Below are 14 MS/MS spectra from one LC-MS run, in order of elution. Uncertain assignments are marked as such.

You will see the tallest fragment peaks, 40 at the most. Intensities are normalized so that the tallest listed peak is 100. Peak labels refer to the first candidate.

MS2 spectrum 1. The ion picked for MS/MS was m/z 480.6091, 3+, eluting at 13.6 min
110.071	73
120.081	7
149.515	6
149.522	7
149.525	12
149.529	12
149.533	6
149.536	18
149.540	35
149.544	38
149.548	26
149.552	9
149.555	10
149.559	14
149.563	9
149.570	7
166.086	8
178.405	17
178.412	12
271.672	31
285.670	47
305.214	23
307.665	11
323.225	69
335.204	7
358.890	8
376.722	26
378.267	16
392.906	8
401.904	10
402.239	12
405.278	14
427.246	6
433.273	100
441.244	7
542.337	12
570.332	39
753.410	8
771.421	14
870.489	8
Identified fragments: no assignments
Putative peptide: not identified

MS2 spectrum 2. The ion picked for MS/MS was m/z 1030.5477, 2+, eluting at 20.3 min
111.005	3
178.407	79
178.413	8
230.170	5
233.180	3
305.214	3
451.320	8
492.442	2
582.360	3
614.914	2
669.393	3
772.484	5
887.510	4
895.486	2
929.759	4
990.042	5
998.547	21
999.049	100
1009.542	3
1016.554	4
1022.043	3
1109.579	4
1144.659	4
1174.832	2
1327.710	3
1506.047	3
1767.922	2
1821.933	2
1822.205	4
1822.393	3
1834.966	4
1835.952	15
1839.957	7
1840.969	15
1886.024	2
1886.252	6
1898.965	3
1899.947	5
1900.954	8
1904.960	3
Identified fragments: no assignments
Putative peptide: no peptide assigned

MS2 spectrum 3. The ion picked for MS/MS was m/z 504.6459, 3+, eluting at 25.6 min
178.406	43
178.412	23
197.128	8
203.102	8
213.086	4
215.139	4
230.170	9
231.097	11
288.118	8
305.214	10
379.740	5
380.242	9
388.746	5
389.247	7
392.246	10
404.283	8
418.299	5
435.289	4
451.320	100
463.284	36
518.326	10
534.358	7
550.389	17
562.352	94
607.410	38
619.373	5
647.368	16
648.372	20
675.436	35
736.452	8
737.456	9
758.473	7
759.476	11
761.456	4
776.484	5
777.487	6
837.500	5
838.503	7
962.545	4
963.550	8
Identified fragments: no assignments
Putative peptide: unassigned

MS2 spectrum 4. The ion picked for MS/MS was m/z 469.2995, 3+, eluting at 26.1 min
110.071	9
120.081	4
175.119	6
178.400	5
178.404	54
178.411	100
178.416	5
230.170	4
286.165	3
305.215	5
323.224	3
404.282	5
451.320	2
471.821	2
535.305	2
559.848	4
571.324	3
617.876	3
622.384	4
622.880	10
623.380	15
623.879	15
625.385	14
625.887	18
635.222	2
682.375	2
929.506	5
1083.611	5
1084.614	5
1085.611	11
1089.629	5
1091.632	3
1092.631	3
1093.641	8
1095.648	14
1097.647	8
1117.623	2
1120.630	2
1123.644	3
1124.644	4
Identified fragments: no assignments
Putative peptide: none found

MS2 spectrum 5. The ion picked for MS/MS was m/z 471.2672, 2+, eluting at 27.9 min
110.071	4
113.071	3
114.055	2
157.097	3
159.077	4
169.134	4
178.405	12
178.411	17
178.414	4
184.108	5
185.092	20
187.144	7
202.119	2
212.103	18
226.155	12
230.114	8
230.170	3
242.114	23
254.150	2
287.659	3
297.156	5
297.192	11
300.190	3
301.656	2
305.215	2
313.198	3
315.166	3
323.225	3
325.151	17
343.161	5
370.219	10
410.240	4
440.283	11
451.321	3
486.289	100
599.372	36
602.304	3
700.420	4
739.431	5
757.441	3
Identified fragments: no assignments
Putative peptide: no peptide assigned

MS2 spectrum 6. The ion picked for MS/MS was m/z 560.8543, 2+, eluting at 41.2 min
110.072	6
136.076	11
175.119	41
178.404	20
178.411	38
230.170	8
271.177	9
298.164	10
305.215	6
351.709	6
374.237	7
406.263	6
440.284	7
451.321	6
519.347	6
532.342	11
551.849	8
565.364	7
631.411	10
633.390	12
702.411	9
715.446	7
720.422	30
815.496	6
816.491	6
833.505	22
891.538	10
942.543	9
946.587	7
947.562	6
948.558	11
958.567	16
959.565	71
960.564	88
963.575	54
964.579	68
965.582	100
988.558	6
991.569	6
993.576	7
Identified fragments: y1+ +R at 175.119; y6+ at 715.446; b1+ +[TMTpro]-T at 406.263; b2+ +L at 519.347; b3+ +N at 633.390; b4+ +S at 720.422; b5+ +L at 833.505; b6+ +L at 946.587; y2-NH3+ at 271.177; b4-H2O+ at 702.411; b5-H2O+ at 815.496; p-H2O++ at 551.849; cleaved tag at 305.215
Putative peptide: [TMTpro]-TLNSLLR
Est. probability: 0.98

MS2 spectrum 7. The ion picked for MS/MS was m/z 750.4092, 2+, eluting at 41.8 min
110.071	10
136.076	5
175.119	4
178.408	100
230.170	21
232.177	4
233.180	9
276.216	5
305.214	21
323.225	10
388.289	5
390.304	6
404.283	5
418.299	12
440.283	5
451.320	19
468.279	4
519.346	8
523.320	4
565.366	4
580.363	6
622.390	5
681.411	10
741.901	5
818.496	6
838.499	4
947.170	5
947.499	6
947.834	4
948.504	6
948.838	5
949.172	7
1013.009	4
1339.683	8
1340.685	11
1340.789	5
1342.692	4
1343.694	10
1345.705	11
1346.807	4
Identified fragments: no assignments
Putative peptide: none found

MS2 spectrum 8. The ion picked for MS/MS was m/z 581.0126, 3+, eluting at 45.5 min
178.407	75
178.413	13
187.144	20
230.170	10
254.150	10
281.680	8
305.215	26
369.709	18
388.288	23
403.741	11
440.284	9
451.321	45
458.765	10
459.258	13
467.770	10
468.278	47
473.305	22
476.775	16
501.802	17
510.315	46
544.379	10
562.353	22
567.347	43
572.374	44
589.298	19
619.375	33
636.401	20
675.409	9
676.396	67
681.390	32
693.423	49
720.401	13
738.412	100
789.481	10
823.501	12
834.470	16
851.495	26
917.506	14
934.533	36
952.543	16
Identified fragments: y1+ +K[TMTpro] at 451.321; b4+ at 681.390; b5+ +G at 738.412; b6+ +L at 851.495; y2-H2O+ at 562.353; y2-H2O++ at 281.680; b5-H2O+ at 720.401; a6+ at 823.501; cleaved tag at 305.215
Putative peptide: [TMTpro]-SAFAGLGPREK[TMTpro]
Est. probability: 0.85

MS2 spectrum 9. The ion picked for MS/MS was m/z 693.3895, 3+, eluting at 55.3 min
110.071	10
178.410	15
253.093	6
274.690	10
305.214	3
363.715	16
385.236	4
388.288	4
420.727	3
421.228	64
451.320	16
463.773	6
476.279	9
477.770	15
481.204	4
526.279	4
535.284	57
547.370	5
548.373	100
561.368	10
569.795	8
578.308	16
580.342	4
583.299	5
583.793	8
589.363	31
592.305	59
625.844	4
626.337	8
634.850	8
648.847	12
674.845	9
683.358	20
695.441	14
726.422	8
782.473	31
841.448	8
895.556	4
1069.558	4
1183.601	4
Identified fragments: y1+ +K[TMTpro] at 451.320; y2+ +P at 548.373; y2++ at 274.690; y3+ +F at 695.441; y4+ +S at 782.473; y5+ +I at 895.556; b2+ +[TMTpro]-NG at 476.279; b3+ +I at 589.363; b4+ +H at 726.422; b4++ at 363.715; b5+ +D at 841.448; b5++ at 421.228; b6++ +L at 477.770; b7+ +D at 1069.558; b7++ at 535.284; b8+ +N at 1183.601; b8++ at 592.305; b9++ +I at 648.847; b7-H2O++ at 526.279; b8-H2O++ at 583.299; b8-NH3++ at 583.793; b10-H2O++ at 683.358; a3+ at 561.368; internal-HD at 253.093; internal-HDLD at 481.204; H immonium at 110.071; cleaved tag at 305.214
Putative peptide: [TMTpro]-NGIHDLDNISFPK[TMTpro]
Est. probability: 0.99

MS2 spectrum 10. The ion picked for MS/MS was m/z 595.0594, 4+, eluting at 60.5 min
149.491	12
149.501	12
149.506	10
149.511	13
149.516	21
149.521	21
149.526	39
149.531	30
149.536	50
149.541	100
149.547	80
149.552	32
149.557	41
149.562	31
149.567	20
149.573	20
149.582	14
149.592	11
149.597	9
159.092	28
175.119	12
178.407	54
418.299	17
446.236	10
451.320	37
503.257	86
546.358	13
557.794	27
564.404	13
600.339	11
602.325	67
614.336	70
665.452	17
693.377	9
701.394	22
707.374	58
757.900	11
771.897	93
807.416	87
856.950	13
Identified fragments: no assignments
Putative peptide: unassigned

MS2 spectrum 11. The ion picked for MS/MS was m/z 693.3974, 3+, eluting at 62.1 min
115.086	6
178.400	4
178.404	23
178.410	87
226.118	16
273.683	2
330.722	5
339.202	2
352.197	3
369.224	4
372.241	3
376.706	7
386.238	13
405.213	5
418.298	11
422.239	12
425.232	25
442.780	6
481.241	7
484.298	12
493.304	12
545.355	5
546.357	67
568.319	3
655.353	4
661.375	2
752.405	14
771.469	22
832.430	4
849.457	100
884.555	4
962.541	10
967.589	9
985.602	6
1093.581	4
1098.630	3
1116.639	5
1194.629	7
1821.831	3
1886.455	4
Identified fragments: y3+ +PPR at 369.224; y5+ +AQ at 568.319; y6+ +S at 655.353; y7+ +P at 752.405; y7++ at 376.706; y8+ +P at 849.457; y8++ at 425.232; y9+ +I at 962.541; y10+ +M at 1093.581; y11+ +T at 1194.629; b1+ +[TMTpro]-L at 418.298; b2+ +Q at 546.357; b4+ +PQ at 771.469; b5+ +I at 884.555; b6+ +T at 985.602; b7+ +M at 1116.639; y3-NH3+ at 352.197; y8-NH3+ at 832.430; b6-H2O+ at 967.589; b7-H2O+ at 1098.630; internal-QP at 226.118; internal-PQI at 339.202; internal-PPSAQ at 481.241
Putative peptide: [TMTpro]-LQPQITMIPPSAQPPR
Est. probability: 0.99

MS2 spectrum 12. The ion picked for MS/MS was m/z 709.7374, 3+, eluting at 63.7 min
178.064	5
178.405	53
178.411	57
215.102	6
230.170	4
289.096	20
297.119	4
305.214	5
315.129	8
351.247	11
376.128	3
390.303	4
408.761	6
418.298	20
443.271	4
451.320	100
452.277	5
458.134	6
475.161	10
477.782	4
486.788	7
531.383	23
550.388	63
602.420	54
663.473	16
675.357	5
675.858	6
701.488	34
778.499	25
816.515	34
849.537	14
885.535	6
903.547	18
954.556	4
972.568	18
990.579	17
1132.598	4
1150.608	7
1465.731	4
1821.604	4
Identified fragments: y1+ +K[TMTpro] at 451.320; y2+ +V at 550.388; y3+ +L at 663.473; y4+ +D at 778.499; y5+ +A at 849.537; b1+ +[TMTpro]-I at 418.298; b2+ +L at 531.383; b3+ +A at 602.420; b4+ +V at 701.488; b5+ +D at 816.515; b6+ +S at 903.547; b7+ +S at 990.579; b8+ +C[Carbamidomethyl] at 1150.608; b6-H2O+ at 885.535; b7-H2O+ at 972.568; b8-H2O+ at 1132.598; a1+ at 390.303; internal-VD at 215.102; internal-C[Carbamidomethyl]Q at 289.096; internal-QAD at 315.129; internal-SC[Carbamidomethyl]Q at 376.128; internal-C[Carbamidomethyl]QAD at 475.161; cleaved tag at 305.214
Putative peptide: [TMTpro]-ILAVDSSC[Carbamidomethyl]QADLVK[TMTpro]
Est. probability: 0.99

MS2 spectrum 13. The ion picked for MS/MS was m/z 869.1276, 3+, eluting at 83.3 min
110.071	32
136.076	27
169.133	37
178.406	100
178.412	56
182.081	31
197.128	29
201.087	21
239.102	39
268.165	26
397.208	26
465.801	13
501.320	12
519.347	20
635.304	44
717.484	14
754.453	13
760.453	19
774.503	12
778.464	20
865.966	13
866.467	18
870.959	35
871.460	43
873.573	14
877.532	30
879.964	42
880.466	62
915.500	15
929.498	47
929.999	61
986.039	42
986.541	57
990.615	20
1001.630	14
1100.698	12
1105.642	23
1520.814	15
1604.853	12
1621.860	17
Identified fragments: no assignments
Putative peptide: no reliable match

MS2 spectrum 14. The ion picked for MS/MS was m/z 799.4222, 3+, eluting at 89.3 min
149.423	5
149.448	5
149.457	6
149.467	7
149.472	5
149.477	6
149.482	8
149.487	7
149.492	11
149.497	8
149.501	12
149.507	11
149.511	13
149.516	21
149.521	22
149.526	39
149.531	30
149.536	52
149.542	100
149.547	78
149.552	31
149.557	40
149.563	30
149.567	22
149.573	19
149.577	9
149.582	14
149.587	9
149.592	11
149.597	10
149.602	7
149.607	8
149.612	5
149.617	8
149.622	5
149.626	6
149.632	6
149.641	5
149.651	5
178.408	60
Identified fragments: no assignments
Putative peptide: no reliable match

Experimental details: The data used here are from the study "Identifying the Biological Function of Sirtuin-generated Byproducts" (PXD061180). The sample is from Homo sapiens. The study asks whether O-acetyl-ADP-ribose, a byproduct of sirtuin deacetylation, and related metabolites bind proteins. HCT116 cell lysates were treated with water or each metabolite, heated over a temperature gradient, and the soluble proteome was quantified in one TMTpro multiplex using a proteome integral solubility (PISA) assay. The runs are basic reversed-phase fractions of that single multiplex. Experimental condition: strain: HCT116; material: cell lysate; extract: soluble fraction after 48-58 °C heat gradient; multiplexed treatments: water control, O-acetyl-ADP-ribose, ADP-ribose, nicotinamide, NAD, AMP (1 mM each). Protein cleavage by trypsin. MS/MS on Orbitrap Fusion Lumos, fragmentation by HCD.